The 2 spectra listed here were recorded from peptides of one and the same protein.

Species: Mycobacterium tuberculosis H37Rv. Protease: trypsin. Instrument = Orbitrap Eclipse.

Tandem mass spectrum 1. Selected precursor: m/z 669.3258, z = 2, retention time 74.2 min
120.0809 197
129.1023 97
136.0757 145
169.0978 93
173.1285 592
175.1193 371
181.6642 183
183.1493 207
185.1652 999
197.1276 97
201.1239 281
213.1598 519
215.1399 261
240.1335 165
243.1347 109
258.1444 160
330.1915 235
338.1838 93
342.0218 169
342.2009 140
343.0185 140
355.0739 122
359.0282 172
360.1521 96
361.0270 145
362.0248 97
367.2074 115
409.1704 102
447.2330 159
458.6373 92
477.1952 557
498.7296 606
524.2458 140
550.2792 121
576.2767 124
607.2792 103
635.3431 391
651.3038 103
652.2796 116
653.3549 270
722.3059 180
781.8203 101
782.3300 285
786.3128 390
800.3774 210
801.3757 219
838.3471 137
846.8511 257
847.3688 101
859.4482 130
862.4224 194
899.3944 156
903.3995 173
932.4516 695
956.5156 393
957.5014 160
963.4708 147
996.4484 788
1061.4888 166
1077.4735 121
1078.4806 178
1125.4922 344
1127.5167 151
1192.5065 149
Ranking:
1) VIEPIDM[Oxidation]DAYR | high
Identified fragments:
120.0809 197 ?
129.1023 97 ?
136.0757 145 imm Y
169.0978 93 ?
173.1285 592 ?
175.1193 371 y_1
181.6642 183 ?
183.1493 207 ?
185.1652 999 a_2
197.1276 97 ?
201.1239 281 ?
213.1598 519 b_2
215.1399 261 ?
240.1335 165 ?
243.1347 109 ?
258.1444 160 ?
330.1915 235 ?
338.1838 93 y_2
342.0218 169 ?
342.2009 140 b_3
343.0185 140 ?
355.0739 122 ?
359.0282 172 ?
360.1521 96 ?
361.0270 145 ?
362.0248 97 ?
367.2074 115 ?
409.1704 102 ?
447.2330 159 ?
458.6373 92 ?
477.1952 557 ?
498.7296 606 y_8++
524.2458 140 y_4
550.2792 121 ?
576.2767 124 ?
607.2792 103 ?
635.3431 391 ?
651.3038 103 ?
652.2796 116 ?
653.3549 270 ?
722.3059 180 ?
781.8203 101 ?
782.3300 285 ?
786.3128 390 y_6
800.3774 210 ?
801.3757 219 ?
838.3471 137 ?
846.8511 257 ?
847.3688 101 ?
859.4482 130 ?
862.4224 194 ?
899.3944 156 y_7
903.3995 173 ?
932.4516 695 y_8-CH4SO
956.5156 393 ?
957.5014 160 ?
963.4708 147 ?
996.4484 788 y_8
1061.4888 166 y_9-CH4SO
1077.4735 121 ?
1078.4806 178 ?
1125.4922 344 y_9
1127.5167 151 ?
1192.5065 149 ?

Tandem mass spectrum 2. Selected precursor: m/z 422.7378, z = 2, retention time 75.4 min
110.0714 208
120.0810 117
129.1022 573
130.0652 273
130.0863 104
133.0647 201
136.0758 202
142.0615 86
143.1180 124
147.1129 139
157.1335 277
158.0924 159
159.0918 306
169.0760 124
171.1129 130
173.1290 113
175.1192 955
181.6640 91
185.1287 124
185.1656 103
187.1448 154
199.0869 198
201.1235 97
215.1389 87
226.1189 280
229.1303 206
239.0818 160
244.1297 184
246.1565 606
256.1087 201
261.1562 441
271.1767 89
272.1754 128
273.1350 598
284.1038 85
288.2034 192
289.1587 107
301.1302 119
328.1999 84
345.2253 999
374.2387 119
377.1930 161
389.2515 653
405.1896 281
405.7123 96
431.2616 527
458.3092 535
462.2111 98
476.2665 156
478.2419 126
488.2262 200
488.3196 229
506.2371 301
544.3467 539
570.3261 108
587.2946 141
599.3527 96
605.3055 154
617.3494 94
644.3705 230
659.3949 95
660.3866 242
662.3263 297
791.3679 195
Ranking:
1) NWLGLNK | high
Identified fragments:
110.0714 208 ?
120.0810 117 ?
129.1022 573 y_1-H2O
130.0652 273 ?
130.0863 104 y_1-NH3
133.0647 201 ?
136.0758 202 ?
142.0615 86 ?
143.1180 124 ?
147.1129 139 y_1
157.1335 277 ?
158.0924 159 ?
159.0918 306 imm W
169.0760 124 ?
171.1129 130 ?
173.1290 113 ?
175.1192 955 ?
181.6640 91 ?
185.1287 124 ?
185.1656 103 ?
187.1448 154 ?
199.0869 198 ?
201.1235 97 ?
215.1389 87 ?
226.1189 280 ?
229.1303 206 ?
239.0818 160 ?
244.1297 184 y_2-NH3
246.1565 606 ?
256.1087 201 ?
261.1562 441 y_2
271.1767 89 ?
272.1754 128 ?
273.1350 598 a_2
284.1038 85 b_2-NH3
288.2034 192 ?
289.1587 107 ?
301.1302 119 b_2
328.1999 84 ?
345.2253 999 ?
374.2387 119 y_3
377.1930 161 ?
389.2515 653 ?
405.1896 281 ?
405.7123 96 ?
431.2616 527 y_4
458.3092 535 ?
462.2111 98 ?
476.2665 156 ?
478.2419 126 ?
488.2262 200 ?
488.3196 229 ?
506.2371 301 ?
544.3467 539 y_5
570.3261 108 ?
587.2946 141 ?
599.3527 96 ?
605.3055 154 ?
617.3494 94 ?
644.3705 230 ?
659.3949 95 ?
660.3866 242 ?
662.3263 297 ?
791.3679 195 ?

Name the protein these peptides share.
Malate synthase G (glcB, P9WK17).

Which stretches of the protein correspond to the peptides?
VIEPIDMDAYR (72-82), NWLGLNK (290-296).

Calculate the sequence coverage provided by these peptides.
The peptides include 18 of the 741 residues of the protein (2%).